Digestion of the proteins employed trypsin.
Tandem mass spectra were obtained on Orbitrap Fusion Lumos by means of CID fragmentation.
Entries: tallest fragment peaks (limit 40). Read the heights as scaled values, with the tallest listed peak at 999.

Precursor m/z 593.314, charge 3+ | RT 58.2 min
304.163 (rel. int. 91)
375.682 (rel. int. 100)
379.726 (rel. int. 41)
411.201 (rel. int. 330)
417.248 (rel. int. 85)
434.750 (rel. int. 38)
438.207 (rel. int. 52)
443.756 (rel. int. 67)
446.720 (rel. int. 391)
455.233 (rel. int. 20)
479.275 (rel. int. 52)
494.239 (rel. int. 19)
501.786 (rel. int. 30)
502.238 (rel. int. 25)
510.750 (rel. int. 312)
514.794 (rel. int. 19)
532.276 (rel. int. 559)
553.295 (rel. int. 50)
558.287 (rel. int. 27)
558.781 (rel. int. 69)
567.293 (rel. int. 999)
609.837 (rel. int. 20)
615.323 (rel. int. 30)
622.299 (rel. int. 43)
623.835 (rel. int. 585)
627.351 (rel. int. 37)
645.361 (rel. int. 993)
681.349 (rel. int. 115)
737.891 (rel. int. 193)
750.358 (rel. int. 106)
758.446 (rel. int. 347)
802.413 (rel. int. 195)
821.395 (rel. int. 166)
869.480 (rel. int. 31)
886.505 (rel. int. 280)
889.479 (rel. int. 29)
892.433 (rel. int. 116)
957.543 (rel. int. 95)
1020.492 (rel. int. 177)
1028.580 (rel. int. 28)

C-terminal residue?
Arginine, symbol R.

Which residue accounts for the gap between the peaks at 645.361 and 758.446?
A residue mass of 113.084, that of leucine or isoleucine (L/I), matches the observed gap of 113.085.

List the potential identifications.
  HLQDQQAAQILDLER (0.99)

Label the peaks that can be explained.
304.163 y2
375.682 b6++
379.726 y6++
411.201 b7++
417.248 y3
434.750 y7-H2O++
438.207 b8-NH3++
443.756 y7++
446.720 b8++
479.275 y8++
494.239 b4
502.238 b9-NH3++
510.750 b9++
514.794 y9++
532.276 y4
558.287 b10-H2O++
558.781 b10-NH3++
567.293 b10++
615.323 b11-NH3++
622.299 b5
623.835 b11++
627.351 y5-H2O
645.361 y5
681.349 b12++
737.891 b13++
750.358 b6
758.446 y6
802.413 b14++
821.395 b7
869.480 y7-NH3
886.505 y7
892.433 b8
957.543 y8
1020.492 b9
1028.580 y9